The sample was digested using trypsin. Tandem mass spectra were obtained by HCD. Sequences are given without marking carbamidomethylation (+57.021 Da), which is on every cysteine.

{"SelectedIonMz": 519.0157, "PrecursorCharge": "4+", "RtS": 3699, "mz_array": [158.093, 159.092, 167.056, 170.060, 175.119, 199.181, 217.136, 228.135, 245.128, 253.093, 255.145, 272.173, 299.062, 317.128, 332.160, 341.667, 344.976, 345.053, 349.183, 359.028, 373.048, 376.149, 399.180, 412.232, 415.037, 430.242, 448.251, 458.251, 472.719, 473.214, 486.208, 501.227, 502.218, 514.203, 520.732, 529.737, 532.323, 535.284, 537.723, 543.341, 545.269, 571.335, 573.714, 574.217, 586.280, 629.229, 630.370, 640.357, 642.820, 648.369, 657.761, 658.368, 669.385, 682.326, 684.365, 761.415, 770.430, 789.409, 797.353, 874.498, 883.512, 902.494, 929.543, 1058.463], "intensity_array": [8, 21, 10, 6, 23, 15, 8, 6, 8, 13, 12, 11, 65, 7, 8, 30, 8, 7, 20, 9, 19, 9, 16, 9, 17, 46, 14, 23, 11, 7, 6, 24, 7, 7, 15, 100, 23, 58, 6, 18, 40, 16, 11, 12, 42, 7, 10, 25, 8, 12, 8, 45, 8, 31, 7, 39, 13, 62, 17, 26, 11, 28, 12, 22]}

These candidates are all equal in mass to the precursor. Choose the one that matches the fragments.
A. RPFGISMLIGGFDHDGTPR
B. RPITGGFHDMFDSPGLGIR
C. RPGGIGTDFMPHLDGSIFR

The answer is RPFGISMLIGGFDHDGTPR, option A. Ion types: b and y; matched: 19 for A, 1 for B and 1 for C.

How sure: confident
Assignments:
ion	m/z
y1-NH3	158.093
y1	175.119
int. PF-CO	217.136
int. IGG	228.135
int. PF	245.128
int. DH	253.093
y2-NH3	255.145
y2	272.173
y6^2+	341.667
y7^2+	399.180
y4-H2O	412.232
y4	430.242
b4	458.251
y8^2+	472.719
y9^2+	501.227
y10-H2O^2+	520.732
y10^2+	529.737
a5	543.341
y5	545.269
b5	571.335
y11^2+	586.280
a6	630.370
b6-H2O	640.357
y12^2+	642.820
b6	658.368
y6	682.326
a7	761.415
b7	789.409
y7	797.353
a8	874.498
b8	902.494
y10	1058.463